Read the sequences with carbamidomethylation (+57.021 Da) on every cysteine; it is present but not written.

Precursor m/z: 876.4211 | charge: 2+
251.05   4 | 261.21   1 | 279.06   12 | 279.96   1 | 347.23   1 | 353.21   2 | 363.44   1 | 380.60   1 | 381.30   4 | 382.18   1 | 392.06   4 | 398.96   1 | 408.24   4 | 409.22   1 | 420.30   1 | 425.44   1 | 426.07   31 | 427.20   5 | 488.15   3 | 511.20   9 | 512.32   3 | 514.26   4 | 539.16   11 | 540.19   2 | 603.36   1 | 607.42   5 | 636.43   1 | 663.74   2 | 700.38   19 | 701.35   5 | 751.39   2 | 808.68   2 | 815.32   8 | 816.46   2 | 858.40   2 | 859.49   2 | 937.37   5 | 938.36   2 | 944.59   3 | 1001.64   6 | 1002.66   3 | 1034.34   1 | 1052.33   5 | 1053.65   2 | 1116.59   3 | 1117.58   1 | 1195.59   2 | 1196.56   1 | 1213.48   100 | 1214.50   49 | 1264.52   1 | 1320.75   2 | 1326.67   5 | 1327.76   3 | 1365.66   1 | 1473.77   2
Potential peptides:
* FMFLPDGEDPDTLVR	0.99
Molecular formula: C79H118N18O25S
Calculated mass: 1750.8236 Da
Explained intensity: 85%
Cleavages seen: 9 of 14
Protein: DNA primase (dnaG, P0ABS6)
Position in protein: 337-351
Order taken from the database: F1-M2, P10-D11, T12-R15
Fragment matches:
1213.48 y11
1214.50 y11 M+1
426.07 b3
700.38 y6
279.06 b2
539.16 b4
511.20 a4
815.32 y7
1001.64 y9
607.42 y11++
427.20 b3 M+1
701.35 y6 M+1
1052.33 b9
937.37 b8
1326.67 y12
251.05 a2
1116.59 y10
1002.66 y9 M+1
944.59 y8
1327.76 y12 M+1
488.15 y4
663.74 y12++
816.46 y7 M+1
540.19 b4 M+1
1473.77 y13
938.36 b8 M+1
1117.58 y10 M+1

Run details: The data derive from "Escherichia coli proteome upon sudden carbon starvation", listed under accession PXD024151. Taxonomy: Escherichia coli. Sample conditions: material: cells. Peptides were produced with trypsin as the protease. Data were collected with CID fragmentation on LTQ Orbitrap Elite. Fragment masses are of low resolution, good to about 0.5 m/z.